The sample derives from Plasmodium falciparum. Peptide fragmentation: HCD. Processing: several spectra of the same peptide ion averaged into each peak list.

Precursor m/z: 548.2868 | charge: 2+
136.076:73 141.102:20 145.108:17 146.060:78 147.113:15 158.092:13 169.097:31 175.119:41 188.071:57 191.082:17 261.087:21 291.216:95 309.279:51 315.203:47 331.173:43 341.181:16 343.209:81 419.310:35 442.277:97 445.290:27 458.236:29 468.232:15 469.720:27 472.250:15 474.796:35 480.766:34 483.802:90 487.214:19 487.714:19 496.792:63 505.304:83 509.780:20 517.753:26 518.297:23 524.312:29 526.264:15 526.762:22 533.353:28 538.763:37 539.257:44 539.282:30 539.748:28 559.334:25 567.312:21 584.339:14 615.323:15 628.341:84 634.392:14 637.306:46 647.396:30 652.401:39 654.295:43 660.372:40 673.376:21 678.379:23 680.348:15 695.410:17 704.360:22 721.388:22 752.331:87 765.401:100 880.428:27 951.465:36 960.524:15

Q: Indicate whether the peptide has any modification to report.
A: Yes. The peptide carries the following: an iTRAQ 4-plex tag on the N-terminus.

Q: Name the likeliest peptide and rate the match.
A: {"[+144.1021]-ADHGEPIGR": 0.99}

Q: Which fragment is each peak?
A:
145.108	intact tag
158.092	y1-NH3
175.119	y1
331.173	b2
442.277	y4
468.232	b3
539.282	p-H2O(2+)
628.341	y6
654.295	b5
765.401	y7
880.428	y8

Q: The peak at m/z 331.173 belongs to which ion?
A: m/z 331.173 is due to b2, that is, the first 2 residues (AD), charge 1+.